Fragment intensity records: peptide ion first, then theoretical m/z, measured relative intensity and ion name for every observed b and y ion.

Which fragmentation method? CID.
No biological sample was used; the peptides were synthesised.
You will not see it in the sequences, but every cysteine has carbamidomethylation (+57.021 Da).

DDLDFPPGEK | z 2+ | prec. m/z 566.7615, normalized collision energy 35
231.061 / 7 = b2; 276.155 / 1 = y2
333.177 / 3 = y3; 344.145 / 16 = b3
430.230 / 7 = y4; 451.735 / 11 = y8²⁺
459.172 / 40 = b4; 509.248 / 4 = y9²⁺
527.282 / 100 = y5; 606.241 / 63 = b5
674.351 / 59 = y6; 703.293 / 4 = b6
789.378 / 50 = y7; 857.368 / 2 = b8
902.462 / 15 = y8; 986.410 / 5 = b9

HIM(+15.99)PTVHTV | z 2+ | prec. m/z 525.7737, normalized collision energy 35
219.134 / 7 = y2; 251.150 / 25 = b2
298.647 / 1 = b5²⁺; 356.193 / 11 = y3
398.186 / 7 = b3; 416.710 / 72 = b7²⁺
455.261 / 2 = y4; 457.244 / 5 = y8²⁺
467.234 / 100 = b8²⁺; 495.238 / 7 = b4
596.286 / 2 = b5; 653.362 / 18 = y6
695.354 / 28 = b6; 800.397 / 27 = y7
832.413 / 14 = b7; 913.481 / 7 = y8

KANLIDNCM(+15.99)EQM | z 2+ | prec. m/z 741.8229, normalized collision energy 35
278.117 / 19 = y2; 314.182 / 6 = b3
385.214 / 12 = b7²⁺; 427.266 / 19 = b4
465.229 / 87 = b8²⁺; 538.747 / 12 = b9²⁺
540.350 / 69 = b5; 554.195 / 44 = y4
603.268 / 25 = b10²⁺; 655.377 / 37 = b6
667.297 / 100 = b11²⁺; 714.226 / 81 = y5
769.420 / 12 = b7; 828.268 / 19 = y6
929.451 / 31 = b8; 943.295 / 56 = y7
1056.380 / 25 = y8; 1076.486 / 19 = b9
1169.464 / 6 = y9; 1205.529 / 31 = b10

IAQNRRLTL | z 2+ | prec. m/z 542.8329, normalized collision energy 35
233.150 / 2 = y2; 292.169 / 2 = b5²⁺
370.220 / 6 = b6²⁺; 427.230 / 2 = b4
450.772 / 2 = y7²⁺; 477.286 / 7 = b8²⁺
486.291 / 100 = y8²⁺; 502.335 / 3 = y4
583.331 / 1 = b5

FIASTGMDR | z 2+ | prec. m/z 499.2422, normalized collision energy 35
261.160 / 28 = b2; 332.197 / 9 = b3
333.647 / 1 = y6²⁺; 419.229 / 3 = b4
421.186 / 1 = y3; 478.208 / 11 = y4
520.277 / 2 = b5; 579.255 / 6 = y5
666.288 / 17 = y6; 737.325 / 100 = y7
850.409 / 1 = y8

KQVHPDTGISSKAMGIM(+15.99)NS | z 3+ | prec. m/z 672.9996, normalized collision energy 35
220.093 / 5 = y2; 353.188 / 3 = b6²⁺
356.229 / 5 = b3; 367.128 / 16 = y3
403.711 / 2 = b7²⁺; 432.222 / 7 = b8²⁺
434.207 / 2 = y8²⁺; 477.723 / 3 = y9²⁺
480.212 / 5 = y4; 488.764 / 21 = b9²⁺
493.288 / 17 = b4; 521.239 / 9 = y10²⁺
532.280 / 16 = b10²⁺; 537.234 / 15 = y5
575.796 / 10 = b11²⁺; 577.781 / 5 = y11²⁺
590.341 / 4 = b5; 606.292 / 13 = y12²⁺
639.844 / 17 = b12²⁺; 656.815 / 4 = y13²⁺
705.368 / 4 = b6; 714.329 / 1 = y14²⁺
739.311 / 5 = y7; 740.882 / 100 = b14²⁺
762.855 / 17 = y15²⁺; 769.393 / 15 = b15²⁺
806.416 / 2 = b7; 825.935 / 98 = b16²⁺
831.385 / 7 = y16²⁺; 863.437 / 4 = b8
867.406 / 10 = y8; 880.919 / 2 = y17²⁺
899.453 / 100 = b17²⁺; 944.948 / 7 = y18²⁺
954.438 / 7 = y9; 956.474 / 14 = b18²⁺
976.521 / 7 = b9; 1041.470 / 11 = y10